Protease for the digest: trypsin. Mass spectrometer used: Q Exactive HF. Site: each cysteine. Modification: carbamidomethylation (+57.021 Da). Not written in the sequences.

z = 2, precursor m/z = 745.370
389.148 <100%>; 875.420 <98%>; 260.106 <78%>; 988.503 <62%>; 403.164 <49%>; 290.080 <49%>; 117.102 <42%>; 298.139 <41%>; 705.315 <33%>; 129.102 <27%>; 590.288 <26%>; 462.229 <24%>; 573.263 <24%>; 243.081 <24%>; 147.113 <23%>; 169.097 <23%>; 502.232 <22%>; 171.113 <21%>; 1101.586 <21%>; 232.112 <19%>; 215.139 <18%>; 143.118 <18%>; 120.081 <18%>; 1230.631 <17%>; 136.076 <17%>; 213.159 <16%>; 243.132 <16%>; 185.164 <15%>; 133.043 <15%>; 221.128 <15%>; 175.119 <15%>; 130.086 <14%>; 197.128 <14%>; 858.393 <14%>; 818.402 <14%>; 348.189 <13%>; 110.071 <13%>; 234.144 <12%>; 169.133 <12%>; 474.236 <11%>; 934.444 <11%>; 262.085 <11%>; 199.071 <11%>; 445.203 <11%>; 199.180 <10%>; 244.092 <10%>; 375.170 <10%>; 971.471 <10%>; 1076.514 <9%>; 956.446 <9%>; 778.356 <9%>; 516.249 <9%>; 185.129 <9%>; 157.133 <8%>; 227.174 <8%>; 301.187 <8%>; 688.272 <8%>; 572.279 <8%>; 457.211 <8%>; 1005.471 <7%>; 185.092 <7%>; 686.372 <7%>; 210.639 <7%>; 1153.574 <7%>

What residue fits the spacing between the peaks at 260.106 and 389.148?
Delta = 129.042; match: glutamate (E) (residue mass 129.043).

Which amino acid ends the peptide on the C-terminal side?
It is lysine (K).

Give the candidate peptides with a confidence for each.
VCEILGLDQNNSK
Estimated probability: 0.99

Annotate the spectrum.
147.113 [y1], 234.144 [y2], 348.189 [y3], 462.229 [y4], 590.288 [y5], 705.315 [y6], 818.402 [y7], 875.420 [y8], 988.503 [y9], 1101.586 [y10], 1230.631 [y11], 260.106 [b2], 389.148 [b3], 502.232 [b4], 129.102 [y1-H2O], 130.086 [y1-NH3], 445.203 [y4-NH3], 572.279 [y5-H2O], 573.263 [y5-NH3], 858.393 [y8-NH3], 971.471 [y9-NH3], 232.112 [a2], 474.236 [a4], 143.118 [LG-CO internal], 171.113 [LG internal], 199.180 [IL-CO internal], 215.139 [EI-CO internal], 227.174 [IL internal], 243.132 [EI internal], 244.092 [DQ internal], 262.085 [CE-CO internal], 290.080 [CE internal], 403.164 [CEI internal], 516.249 [CEIL internal], 133.043 [immonium C(cam)]